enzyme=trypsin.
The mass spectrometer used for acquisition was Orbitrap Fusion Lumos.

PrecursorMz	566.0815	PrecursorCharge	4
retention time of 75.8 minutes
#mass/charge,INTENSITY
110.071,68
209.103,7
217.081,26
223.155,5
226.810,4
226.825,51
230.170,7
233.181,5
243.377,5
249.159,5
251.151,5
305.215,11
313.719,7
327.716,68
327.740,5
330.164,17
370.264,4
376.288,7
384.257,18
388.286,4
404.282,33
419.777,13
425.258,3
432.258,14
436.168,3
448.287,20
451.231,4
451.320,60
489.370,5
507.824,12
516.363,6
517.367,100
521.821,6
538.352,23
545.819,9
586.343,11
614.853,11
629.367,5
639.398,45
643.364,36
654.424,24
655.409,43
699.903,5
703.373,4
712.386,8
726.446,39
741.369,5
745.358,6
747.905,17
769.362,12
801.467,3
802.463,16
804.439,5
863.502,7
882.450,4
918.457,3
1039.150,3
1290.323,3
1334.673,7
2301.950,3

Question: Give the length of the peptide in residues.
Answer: Residues: 16.

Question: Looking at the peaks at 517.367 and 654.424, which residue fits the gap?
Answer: The gap equals 137.057 and corresponds to histidine (H), which has a residue mass of 137.059.

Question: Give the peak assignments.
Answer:
  110.071 immonium H
  209.103 int HA
  223.155 int IH-CO
  251.151 int IH
  305.215 cleaved tag
  327.716 b(3)²⁺
  376.288 a(1)
  384.257 b(4)²⁺
  404.282 b(1)
  419.777 b(5)²⁺
  432.258 y(5)²⁺
  448.287 b(6)²⁺
  451.320 y(1)
  489.370 a(2)
  517.367 b(2)
  521.821 b(7)²⁺
  545.819 y(8)²⁺
  586.343 b(8)²⁺
  614.853 b(9)²⁺
  643.364 b(10)²⁺
  654.424 b(3)
  655.409 y(3)
  699.903 b(11)²⁺
  712.386 y(11)²⁺
  726.446 y(4)
  747.905 y(12)²⁺
  804.439 y(13)²⁺
  863.502 y(5)

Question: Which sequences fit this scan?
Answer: [TMTpro]-VIHLAGFEGGLHAGFK[TMTpro]
Assignment confidence: confident

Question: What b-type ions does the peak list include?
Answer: b1, b2, b3, b4, b5, b6, b7, b8, b9, b10 and b11.

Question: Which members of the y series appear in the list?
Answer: y1, y3, y4, y5, y8, y11, y12 and y13.

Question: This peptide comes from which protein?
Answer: Putative inactivated Zn-dependent peptidase, PMBA ortholog (pmbA, Q6MPA0), residues 363 to 378.